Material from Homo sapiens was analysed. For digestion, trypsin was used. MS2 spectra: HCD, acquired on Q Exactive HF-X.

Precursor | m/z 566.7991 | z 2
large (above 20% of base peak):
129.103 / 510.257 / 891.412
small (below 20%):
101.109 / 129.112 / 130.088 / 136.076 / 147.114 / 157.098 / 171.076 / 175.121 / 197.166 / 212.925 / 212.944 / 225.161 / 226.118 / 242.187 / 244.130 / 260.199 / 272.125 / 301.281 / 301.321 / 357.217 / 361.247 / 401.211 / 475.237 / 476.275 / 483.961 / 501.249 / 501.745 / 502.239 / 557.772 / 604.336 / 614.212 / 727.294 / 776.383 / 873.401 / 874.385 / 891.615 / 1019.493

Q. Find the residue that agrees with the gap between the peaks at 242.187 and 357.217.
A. A residue mass of 115.027, that of asparagine (N) with deamidation, matches the observed gap of 115.030.

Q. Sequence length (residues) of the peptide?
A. A total of 10 residues.

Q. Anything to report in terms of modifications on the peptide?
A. Yes, report deamidation on N3.

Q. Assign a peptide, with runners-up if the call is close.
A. IKN(+0.98)GDQDTLK (99%)

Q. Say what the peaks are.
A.
mz,ion
101.11,Imm-K
129.10,y1-H2O
130.09,y1-NH3
147.11,y1
225.16,b2-NH3
242.19,b2
244.13,KN(+0.98) internal
260.20,y2
357.22,b3
361.25,y3
476.28,y4
501.25,y9-H2O++
501.75,y9-NH3++
510.26,y9++
604.34,y5
776.38,y7
873.40,b8
874.39,y8-NH3
891.41,y8